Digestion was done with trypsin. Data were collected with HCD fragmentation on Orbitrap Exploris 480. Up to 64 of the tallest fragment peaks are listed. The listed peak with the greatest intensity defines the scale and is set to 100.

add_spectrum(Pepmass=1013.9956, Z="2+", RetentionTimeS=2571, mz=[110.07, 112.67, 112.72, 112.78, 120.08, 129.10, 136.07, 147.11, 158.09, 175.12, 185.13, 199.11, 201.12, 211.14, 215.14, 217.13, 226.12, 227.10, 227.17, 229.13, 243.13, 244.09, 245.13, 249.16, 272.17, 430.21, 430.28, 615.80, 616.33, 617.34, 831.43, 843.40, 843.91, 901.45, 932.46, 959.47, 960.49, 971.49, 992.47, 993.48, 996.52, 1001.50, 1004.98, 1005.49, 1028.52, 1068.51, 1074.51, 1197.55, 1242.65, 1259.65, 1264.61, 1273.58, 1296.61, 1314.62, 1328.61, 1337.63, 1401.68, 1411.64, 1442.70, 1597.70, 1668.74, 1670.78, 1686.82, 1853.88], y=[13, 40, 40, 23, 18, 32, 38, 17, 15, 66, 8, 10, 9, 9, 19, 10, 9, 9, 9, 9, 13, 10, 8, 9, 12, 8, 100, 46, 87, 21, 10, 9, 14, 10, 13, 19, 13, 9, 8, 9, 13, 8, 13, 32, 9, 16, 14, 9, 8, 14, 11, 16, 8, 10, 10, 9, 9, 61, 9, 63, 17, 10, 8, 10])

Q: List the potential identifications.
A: [Gln->pyro-Glu]-QNVPFLDRDEVDADAIAR 0.99

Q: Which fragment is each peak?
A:
* 430.28 = y4
* 616.33 = y6
* 175.12 = y1
* 1597.70 = b14
* 1411.64 = b12
* 615.80 = y11^2+
* 1005.49 = precursor-NH3^2+
* 959.47 = y9
* 120.08 = immonium F
* 1668.74 = b15
* 1068.51 = b9
* 158.09 = y1-NH3
* 1074.51 = y10
* 1004.98 = precursor-H2O^2+
* 1328.61 = y12-NH3
* 217.13 = PF-CO internal
* 901.45 = y16^2+
* 1197.55 = b10
* 843.40 = y15-NH3^2+
* 229.13 = y2-NH3
* 185.13 = AI internal
* 1296.61 = b11
* 245.13 = PF internal

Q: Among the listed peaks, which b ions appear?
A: b9, b10, b11, b12, b14 and b15.

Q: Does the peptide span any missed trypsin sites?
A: 1 missed, following R8.

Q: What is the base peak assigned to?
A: m/z 430.28 represents y4, namely the last 4 residues (AIAR), charge 1+.